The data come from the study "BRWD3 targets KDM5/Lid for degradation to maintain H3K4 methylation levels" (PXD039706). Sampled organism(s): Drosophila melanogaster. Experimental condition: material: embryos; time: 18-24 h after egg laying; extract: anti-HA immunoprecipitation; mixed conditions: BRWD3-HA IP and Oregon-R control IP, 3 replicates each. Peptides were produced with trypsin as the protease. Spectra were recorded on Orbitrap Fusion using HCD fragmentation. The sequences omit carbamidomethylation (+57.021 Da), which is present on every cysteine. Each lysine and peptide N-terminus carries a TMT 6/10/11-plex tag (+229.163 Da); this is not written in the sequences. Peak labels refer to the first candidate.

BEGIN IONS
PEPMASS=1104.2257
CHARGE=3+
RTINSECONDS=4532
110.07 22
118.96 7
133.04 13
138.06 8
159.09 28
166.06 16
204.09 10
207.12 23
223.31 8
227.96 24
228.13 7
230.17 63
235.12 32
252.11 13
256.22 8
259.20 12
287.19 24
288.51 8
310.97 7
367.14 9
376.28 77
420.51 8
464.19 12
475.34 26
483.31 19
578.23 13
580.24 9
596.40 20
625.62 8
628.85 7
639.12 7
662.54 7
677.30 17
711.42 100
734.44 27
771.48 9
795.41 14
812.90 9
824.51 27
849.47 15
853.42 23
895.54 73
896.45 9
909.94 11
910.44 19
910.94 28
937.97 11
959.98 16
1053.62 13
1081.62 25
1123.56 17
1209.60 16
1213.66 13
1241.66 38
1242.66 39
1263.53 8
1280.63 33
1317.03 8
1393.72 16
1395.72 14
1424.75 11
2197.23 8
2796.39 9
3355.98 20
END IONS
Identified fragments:
y1	376.28
y2	475.34
y4	734.44
y5	849.47
y9	1209.60
y10	1280.63
y11	1393.72
b1	287.19
b3	483.31
b4	596.40
b5	711.42
b6	824.51
b7	895.54
b8	1081.62
b9	1241.66
b12++	795.41
b14++	909.94
b19++	1123.56
a1	259.20
a8	1053.62
a9	1213.66
int(PH-CO)	207.12
int(PH)	235.12
int(HN)	252.11
int(HND)	367.14
int(PHND)	464.19
int(PHNDN)	578.23
int(PHNDNV)	677.30
imm(H)	110.07
imm(C(cam))	133.04
imm(W)	159.09
cleaved tag	230.17
b14++ isotope	910.44
b14++ 2nd isotope	910.94
b9 isotope	1242.66
ID: GPVLDIAWCPHNDNVIASGSEDCVVK [0.99]
Chemical formula: C138[13C]8H230N36[15N]2O45S2
Mass error: +0.8 ppm
Share of listed intensity explained: 76%
Protein match: Coronin (coro, A0A0B4KEJ7)
Residues: 82-107
Protein's organism: Drosophila melanogaster
Order not fixed by the main ion series: P2-V3, P10-N12, D13-N14, S18-G19, S20-E21, C23-V24